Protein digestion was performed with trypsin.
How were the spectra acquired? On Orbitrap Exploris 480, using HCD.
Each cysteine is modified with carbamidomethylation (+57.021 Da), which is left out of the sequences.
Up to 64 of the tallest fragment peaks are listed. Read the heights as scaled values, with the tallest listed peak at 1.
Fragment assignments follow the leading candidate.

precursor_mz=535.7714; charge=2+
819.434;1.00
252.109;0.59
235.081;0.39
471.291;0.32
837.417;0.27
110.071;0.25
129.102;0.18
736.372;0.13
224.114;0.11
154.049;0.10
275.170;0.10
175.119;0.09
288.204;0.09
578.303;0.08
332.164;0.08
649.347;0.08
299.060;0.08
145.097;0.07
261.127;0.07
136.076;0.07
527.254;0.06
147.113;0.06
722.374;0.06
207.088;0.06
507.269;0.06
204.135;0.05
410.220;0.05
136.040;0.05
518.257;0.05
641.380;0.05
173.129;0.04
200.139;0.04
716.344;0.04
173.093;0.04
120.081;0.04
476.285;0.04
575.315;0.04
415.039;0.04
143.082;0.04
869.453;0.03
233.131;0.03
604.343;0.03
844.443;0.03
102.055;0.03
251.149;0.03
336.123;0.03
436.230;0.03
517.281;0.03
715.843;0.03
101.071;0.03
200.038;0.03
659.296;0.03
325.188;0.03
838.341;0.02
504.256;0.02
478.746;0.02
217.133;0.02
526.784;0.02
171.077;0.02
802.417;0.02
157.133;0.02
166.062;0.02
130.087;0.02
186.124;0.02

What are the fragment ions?
y1 at 175.119; y2 at 288.204; y5 at 575.315; y6 at 722.374; y7 at 819.434; y7++ at 410.220; y8++ at 478.746; b2 at 252.109; y7-NH3 at 802.417; b2-NH3 at 235.081; a2 at 224.114; p-NH3++ at 527.254; imm(E) at 102.055; imm(H) at 110.071; imm(F) at 120.081

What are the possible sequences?
NHPFTGEIR, very high
Apparently also in the isolation window: SM[Oxidation]TSAAAFNR, charge 2, m/z 536.25; its peaks: b3 at 336.123; y3 at 436.230; y4 at 507.269; y5 at 578.303; y7 at 736.372; y8 at 837.417